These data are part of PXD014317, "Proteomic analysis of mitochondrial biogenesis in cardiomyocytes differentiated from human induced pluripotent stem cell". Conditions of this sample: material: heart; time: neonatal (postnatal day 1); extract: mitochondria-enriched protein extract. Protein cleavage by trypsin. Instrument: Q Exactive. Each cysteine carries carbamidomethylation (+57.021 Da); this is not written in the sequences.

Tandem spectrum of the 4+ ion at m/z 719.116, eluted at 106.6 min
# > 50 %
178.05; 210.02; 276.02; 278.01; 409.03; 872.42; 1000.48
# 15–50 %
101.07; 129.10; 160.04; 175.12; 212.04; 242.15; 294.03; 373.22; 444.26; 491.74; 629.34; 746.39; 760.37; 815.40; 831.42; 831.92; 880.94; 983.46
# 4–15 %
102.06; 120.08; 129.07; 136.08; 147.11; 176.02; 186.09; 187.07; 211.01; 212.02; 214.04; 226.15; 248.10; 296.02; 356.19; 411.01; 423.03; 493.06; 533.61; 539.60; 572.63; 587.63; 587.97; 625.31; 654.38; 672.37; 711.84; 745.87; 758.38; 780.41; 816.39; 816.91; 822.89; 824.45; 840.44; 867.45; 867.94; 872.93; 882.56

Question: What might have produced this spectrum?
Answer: AGIPKEEVKEVYM[Oxidation]GNVIQGGEGQAPTR [almost certain]

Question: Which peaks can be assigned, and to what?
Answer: a2 101.07, immonium E 102.06, b2 129.07, immonium Y 136.08, y1 175.12, b3 242.15, y3-NH3 356.19, y3 373.22, y4 444.26, y10-H2O++ 491.74, b16+++ 587.63, y6 629.34, b12++ 672.37, b13++ 745.87, y7 758.38, y8 815.40, b15-NH3++ 822.89, b8 824.45, b15++ 831.42, b15++ M+1 831.92, y9 872.42, b16++ 880.94, y10-NH3 983.46, y10 1000.48

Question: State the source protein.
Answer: Acetyl-CoA acetyltransferase, mitochondrial (Acat1, Q8QZT1, Mus musculus), residues 76 to 102.

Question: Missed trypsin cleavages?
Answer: Count: 2. Location: after K5 and K9.